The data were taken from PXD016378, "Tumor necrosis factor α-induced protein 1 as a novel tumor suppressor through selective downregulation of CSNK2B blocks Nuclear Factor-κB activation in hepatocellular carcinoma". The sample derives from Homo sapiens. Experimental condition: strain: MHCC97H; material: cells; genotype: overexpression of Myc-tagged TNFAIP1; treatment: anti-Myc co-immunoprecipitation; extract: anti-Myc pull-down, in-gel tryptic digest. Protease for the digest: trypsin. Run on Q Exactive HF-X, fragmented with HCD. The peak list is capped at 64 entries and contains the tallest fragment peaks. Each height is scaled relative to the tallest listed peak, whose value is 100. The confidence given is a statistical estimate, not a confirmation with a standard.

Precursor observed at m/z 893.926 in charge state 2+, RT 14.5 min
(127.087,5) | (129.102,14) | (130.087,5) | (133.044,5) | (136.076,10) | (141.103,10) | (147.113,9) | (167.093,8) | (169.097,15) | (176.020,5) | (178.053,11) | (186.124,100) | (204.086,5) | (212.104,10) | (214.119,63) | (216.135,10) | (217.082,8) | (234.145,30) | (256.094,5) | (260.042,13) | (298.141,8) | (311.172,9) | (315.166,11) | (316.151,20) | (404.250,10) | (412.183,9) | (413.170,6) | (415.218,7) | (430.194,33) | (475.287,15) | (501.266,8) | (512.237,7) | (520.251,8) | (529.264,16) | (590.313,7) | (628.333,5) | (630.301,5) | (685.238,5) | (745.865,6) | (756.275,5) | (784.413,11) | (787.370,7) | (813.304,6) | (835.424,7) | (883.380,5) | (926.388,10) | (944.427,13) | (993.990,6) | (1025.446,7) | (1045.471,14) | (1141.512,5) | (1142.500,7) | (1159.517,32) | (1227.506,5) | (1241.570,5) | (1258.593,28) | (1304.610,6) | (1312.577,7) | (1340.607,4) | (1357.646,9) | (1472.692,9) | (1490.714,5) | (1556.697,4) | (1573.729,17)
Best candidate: NVTDVVNTC[+57.0215]H[+57.0215]DAGISK, 85%
Modifications: carbamidomethylation on C9 and carbamidomethylation on H10; Molecular formula: C72H119N23O28S; Theoretical neutral mass: 1785.8316 Da; Cleavages seen: 12 of 15; Protein: RNA-splicing ligase RtcB homolog (RTCB, Q9Y3I0); Species: Homo sapiens; Residues the ladder does not order: N1-V2, C9-H10, G13-I14
Identified fragments: 129.102 is y1-H2O | 130.087 is y1-NH3 | 133.044 is immonium C(cam) | 147.113 is y1 | 186.124 is a2 | 214.119 is b2 | 216.135 is y2-H2O | 217.082 is int(TD) | 234.145 is y2 | 298.141 is b3-NH3 | 315.166 is b3 | 316.151 is int(VTD) | 404.250 is y4 | 412.183 is b4-H2O | 413.170 is b4-NH3 | 415.218 is int(VTDV) | 430.194 is b4 | 475.287 is y5 | 501.266 is a5 | 512.237 is b5-NH3 | 529.264 is b5 | 590.313 is y6 | 628.333 is b6 | 787.370 is y14(2+) | 944.427 is y8 | 1045.471 is y9 | 1141.512 is y10-H2O | 1142.500 is y10-NH3 | 1159.517 is y10 | 1241.570 is y11-NH3 | 1258.593 is y11 | 1312.577 is b11 | 1357.646 is y12 | 1472.692 is y13 | 1556.697 is y14-NH3 | 1573.729 is y14